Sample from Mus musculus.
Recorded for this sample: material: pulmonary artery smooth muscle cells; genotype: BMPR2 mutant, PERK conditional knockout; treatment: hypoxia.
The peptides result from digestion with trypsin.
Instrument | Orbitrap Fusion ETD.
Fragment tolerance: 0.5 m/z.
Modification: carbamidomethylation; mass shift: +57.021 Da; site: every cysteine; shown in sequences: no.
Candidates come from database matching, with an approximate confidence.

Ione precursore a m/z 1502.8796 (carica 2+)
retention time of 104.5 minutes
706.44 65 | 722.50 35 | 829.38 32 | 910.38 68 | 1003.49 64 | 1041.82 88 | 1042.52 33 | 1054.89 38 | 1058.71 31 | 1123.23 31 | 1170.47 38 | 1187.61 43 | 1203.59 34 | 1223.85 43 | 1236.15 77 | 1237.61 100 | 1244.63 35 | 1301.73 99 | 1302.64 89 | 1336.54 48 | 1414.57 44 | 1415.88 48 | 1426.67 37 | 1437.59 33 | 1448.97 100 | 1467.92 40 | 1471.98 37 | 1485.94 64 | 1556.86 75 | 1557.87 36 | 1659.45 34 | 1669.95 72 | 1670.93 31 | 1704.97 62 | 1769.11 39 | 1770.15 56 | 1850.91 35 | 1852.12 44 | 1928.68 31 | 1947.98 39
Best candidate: DNVTSPLPSLLVVIAAIFIGFFLGKFIL, high
Elemental formula: C149H234N30O35 | Calculated mass: 3003.7453 Da | Share of listed intensity explained: 38% | Cleavages seen: 7 of 27 | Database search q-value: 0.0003 | Source protein: Vesicle-associated membrane protein-associated protein A (Vapa, Q9WV55) | Location: 222-249 | Species: Mus musculus
Fragment annotation:
| m/z | ion |
|---|---|
| 1041.82 | y9 |
| 1301.73 | y11 |
| 1302.64 | y11 isotope |
| 1448.97 | b14 |
| 1467.92 | y13-H2O |
| 1485.94 | y13 |
| 1556.86 | y14 |
| 1557.87 | y14 isotope |
| 1669.95 | y15 |
| 1670.93 | y15 isotope |
| 1769.11 | y16 |
| 1850.91 | b18 |